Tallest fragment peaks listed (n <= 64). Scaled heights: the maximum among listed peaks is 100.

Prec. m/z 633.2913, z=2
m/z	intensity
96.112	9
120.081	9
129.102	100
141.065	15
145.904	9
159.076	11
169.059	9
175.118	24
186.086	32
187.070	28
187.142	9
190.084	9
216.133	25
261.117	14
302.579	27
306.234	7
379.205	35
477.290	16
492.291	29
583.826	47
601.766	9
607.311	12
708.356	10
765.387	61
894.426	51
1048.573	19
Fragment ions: 175.118 y_1 | 379.205 y_3 | 492.291 y_4 | 607.311 y_5 | 708.356 y_6 | 765.387 y_7 | 894.426 y_8 | 187.070 b_2 | 169.059 b_2-H2O | 159.076 a_2 | 186.086 int GQ | 120.081 F immonium
Peptide matches:
- ADGQEGTDIGFR | 0.99
Modifications: none
Calculated mass: 1264.5684 Da
Bonds covered: 8 of 11
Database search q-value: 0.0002
Protein match: Proteasome subunit alpha type (ASPBRDRAFT_51778, A0A1L9UWU6)
Location: 224-235
Organism: Aspergillus brasiliensis
Measured neutral mass: 1264.568 Da

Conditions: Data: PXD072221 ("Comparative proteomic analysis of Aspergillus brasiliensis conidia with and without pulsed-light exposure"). The sample under study is from Aspergillus brasiliensis CBS 101740. Proteolysis: trypsin. MS instrument: Q Exactive HF.